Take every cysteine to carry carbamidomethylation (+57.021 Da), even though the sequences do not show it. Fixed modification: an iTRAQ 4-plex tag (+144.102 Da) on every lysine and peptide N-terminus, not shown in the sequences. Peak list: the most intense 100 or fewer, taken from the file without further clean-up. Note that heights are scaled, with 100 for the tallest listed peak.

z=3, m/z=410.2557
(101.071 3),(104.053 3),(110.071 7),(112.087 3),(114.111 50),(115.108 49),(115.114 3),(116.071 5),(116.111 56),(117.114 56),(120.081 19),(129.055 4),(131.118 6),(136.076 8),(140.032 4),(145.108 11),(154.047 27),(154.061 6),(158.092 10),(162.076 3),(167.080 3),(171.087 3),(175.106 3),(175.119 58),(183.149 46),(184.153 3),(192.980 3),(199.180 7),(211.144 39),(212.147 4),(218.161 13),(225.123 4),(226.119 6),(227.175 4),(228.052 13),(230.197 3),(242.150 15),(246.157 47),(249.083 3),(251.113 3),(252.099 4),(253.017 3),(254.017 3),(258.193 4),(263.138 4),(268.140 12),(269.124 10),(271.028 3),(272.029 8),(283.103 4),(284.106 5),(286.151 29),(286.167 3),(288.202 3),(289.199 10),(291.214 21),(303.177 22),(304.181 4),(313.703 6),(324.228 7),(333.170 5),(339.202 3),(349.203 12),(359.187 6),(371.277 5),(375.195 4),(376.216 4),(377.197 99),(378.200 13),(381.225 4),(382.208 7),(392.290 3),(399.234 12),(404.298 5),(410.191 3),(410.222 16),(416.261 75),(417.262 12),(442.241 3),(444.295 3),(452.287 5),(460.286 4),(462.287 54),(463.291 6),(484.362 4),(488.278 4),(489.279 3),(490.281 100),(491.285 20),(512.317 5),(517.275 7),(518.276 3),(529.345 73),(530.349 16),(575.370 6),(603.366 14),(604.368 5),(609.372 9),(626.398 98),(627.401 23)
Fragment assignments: 175.119 y1, 303.177 y2, 416.261 y3, 529.345 y4, 626.398 y5, 313.703 y5^2, 246.157 b1, 377.197 b2, 490.281 b3, 603.366 b4, 158.092 y1-NH3, 286.151 y2-NH3, 399.234 y3-NH3, 512.317 y4-NH3, 609.372 y5-NH3, 359.187 b2-H2O, 218.161 a1, 349.203 a2, 462.287 a3, 575.370 a4, 183.149 int. LP-CO, 199.180 int. LL-CO, 211.144 int. LP, 227.175 int. LL, 242.150 int. LQ, 324.228 int. LLP, 452.287 int. PLLQ, 101.071 imm. Q, 104.053 imm. M, 112.087 imm. R-NH3, 145.108 intact tag, 114.111 reporter ion, 115.108 reporter ion, 115.114 reporter ion, 116.111 reporter ion, 117.114 reporter ion, 184.153 int. LP-CO M+1, 212.147 int. LP M+1, 304.181 y2 M+1, 378.200 b2 M+1, 417.262 y3 M+1, 463.291 a3 M+1, 491.285 b3 M+1, 530.349 y4 M+1, 604.368 b4 M+1, 627.401 y5 M+1
Top candidate: TMLLPLLQR, probability 99%
Modifications: only the fixed ones; Molecular formula: C53[13C]3H101N14[15N]O13S; Calculated monoisotopic mass: 1227.7495 Da; Mass error: -3.4 ppm; Protein: CDP-diacylglycerol--glycerol-3-phosphate 3-phosphatidyltransferase, mitochondrial (Pgs1, Q8BHF7)

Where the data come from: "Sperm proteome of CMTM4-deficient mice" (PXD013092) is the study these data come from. The sample originates from Mus musculus. Recorded for this sample: material: sperm; itraq mix: Cmtm4 knockout and wild type. The peptides result from digestion with trypsin. Recorded on Q Exactive.